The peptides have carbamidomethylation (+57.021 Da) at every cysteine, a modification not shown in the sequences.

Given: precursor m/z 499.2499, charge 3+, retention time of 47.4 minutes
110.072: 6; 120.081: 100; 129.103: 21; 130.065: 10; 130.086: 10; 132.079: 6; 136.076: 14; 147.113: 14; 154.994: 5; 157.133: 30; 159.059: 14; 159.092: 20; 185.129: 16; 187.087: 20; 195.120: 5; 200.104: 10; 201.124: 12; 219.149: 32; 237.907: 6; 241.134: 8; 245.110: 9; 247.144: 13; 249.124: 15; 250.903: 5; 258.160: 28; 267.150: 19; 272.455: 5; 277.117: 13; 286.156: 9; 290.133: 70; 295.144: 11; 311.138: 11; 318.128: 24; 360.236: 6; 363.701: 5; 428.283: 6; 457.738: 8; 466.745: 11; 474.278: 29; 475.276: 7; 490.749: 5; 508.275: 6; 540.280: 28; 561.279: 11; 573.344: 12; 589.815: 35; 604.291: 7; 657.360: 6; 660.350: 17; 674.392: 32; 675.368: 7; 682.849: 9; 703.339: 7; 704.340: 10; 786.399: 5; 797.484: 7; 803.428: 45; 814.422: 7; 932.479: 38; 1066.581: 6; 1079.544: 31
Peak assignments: Imm-F (120.081), y(1)-H2O (129.103), y(1)-NH3 (130.086), y(1) (147.113), Imm-W (159.092), int TV (201.124), int VF-CO (219.149), int VF (247.144), int FE-CO (249.124), int WV-CO (258.160), int FE (277.117), int WV (286.156), a(2) (290.133), b(2) (318.128), y(3) (360.236), y(8)-H2O++ (457.738), y(8)++ (466.745), y(4) (474.278), y(9)++ (540.280), y(5) (573.344), y(10)++ (589.815), y(6)-NH3 (657.360), y(6) (674.392), y(11)++ (682.849), y(7)-NH3 (786.399), y(7) (803.428), y(8) (932.479), y(9) (1079.544)
Best candidate: MWVFEETVNGRK
ID confidence: 0.99
Calculated mass: 1494.7289 Da
Explained intensity: 68%
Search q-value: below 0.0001
Observed mass: 1494.728 Da

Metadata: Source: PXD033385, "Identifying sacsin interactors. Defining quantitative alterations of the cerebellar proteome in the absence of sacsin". Organisms in this study: Homo sapiens and Mus musculus. Sample details: strain: C57BL/6; material: cerebellum; genotype: wild type; extract: whole tissue lysate (8 M urea); method: Orbitrap Exploris 480. Cleaved with trypsin. Fragmentation used: HCD.